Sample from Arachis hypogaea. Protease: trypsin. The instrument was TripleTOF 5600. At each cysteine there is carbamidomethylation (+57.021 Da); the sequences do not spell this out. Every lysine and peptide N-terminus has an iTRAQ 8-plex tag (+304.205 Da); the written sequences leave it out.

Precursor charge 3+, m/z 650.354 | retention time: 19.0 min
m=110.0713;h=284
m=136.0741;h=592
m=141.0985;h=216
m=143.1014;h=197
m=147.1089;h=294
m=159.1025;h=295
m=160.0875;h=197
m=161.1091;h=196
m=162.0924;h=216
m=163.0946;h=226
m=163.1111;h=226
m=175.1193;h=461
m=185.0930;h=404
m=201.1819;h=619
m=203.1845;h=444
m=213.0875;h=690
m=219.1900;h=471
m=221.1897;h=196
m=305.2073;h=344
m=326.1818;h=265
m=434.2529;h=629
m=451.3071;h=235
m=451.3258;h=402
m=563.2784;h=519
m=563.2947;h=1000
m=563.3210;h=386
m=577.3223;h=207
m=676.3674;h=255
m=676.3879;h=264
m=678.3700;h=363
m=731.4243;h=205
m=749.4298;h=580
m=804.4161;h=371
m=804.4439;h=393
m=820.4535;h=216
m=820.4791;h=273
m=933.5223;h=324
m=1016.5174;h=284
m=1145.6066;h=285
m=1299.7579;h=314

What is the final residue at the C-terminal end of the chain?
R, that is, arginine.

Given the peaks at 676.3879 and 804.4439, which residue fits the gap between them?
A residue mass of 128.0586, that of glutamine (Q), matches the observed gap of 128.0560.

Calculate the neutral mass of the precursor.
First m/z − 1.00728, then × 3: 1948.040 Da.

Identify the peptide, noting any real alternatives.
EELQPDLAATTTVTR
Posterior probability: 0.99
Also possible: none

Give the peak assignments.
175.1193 (y1 +R), 577.3223 (y5), 678.3700 (y6 +T), 749.4298 (y7 +A), 820.4535 (y8 +A), 933.5223 (y9 +L), 1145.6066 (y11 +PD), 434.2529 (b1 +E), 563.2947 (b2 +E), 676.3879 (b3 +L), 804.4439 (b4 +Q), 1016.5174 (b6 +PD)

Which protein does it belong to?
M-phase phosphoprotein (Ahy_B08g094209, A0A444Y876), residues 29 to 43 (other genes whose proteins hold it: 1).

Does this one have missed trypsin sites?
Missed sites: 0.

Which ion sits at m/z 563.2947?
What appears at m/z 563.2947 is b2, namely the first 2 residues (EE), charge 1+.

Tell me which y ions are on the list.
y1, y5, y6, y7, y8, y9 and y11.